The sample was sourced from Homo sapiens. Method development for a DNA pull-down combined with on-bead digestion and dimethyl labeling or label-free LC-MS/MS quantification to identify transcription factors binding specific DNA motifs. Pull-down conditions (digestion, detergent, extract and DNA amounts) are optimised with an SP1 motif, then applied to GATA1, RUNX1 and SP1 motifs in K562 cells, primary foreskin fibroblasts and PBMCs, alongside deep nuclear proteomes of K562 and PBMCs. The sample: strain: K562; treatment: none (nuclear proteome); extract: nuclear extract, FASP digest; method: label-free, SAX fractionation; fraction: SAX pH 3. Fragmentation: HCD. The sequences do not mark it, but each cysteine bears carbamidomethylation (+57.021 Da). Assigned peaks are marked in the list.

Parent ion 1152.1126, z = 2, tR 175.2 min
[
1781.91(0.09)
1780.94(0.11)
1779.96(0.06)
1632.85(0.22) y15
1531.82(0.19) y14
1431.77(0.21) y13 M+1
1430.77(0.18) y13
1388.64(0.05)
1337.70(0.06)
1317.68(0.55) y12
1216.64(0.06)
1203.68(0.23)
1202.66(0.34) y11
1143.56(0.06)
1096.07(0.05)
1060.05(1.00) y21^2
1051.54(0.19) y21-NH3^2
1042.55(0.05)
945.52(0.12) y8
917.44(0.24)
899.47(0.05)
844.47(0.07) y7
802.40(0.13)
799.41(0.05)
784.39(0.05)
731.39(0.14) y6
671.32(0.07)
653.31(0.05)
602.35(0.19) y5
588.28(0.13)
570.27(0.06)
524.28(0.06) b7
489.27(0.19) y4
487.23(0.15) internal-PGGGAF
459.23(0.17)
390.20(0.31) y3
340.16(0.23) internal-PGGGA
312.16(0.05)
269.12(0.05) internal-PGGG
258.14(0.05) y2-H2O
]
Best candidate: IAPGGGAFTTLN(deam)GSLTLELVNEK 0.99
Chemical formula: C102H167N25O35
Share of listed intensity explained: 70%
Bonds covered: 13 of 22
Source protein: E3 ubiquitin-protein ligase RING1 (RING1, Q06587)
Residues: 365-387
Precursor neutral mass: 2302.211 Da